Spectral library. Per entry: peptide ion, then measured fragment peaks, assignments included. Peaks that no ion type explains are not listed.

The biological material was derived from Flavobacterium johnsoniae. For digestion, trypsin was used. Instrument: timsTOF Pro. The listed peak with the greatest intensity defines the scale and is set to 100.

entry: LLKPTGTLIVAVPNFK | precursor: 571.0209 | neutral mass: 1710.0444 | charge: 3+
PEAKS
227.176[2] <b2>
294.177[10] <y2>
357.175[4] <int(PTGT)>
359.172[9] <int(PNF)>
458.239[12] <int(VPNF)>
505.277[100] <y4>
518.835[7] <b10 2+>
592.390[4] <b6-H2O>
604.343[34] <y5>
610.402[6] <b6>
675.383[82] <y6>
693.432[17] <b7-H2O>
711.443[31] <b7>
774.455[69] <y7>
806.512[6] <b8-H2O>
824.516[28] <b8>
887.532[12] <y8>
937.623[9] <b9>
$$$$
Reliability: 0.99

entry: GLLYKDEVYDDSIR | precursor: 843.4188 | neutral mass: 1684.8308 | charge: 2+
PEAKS
490.258[2] <y4>
620.293[1] <y10 2+>
768.351[2] <y6>
867.421[1] <y7>
918.508[1] <b8>
996.449[1] <y8>
1111.500[4] <y9>
1402.643[5] <y11>
1515.734[2] <y12>
1685.840[100] <prec>
$$$$
Reliability: 0.99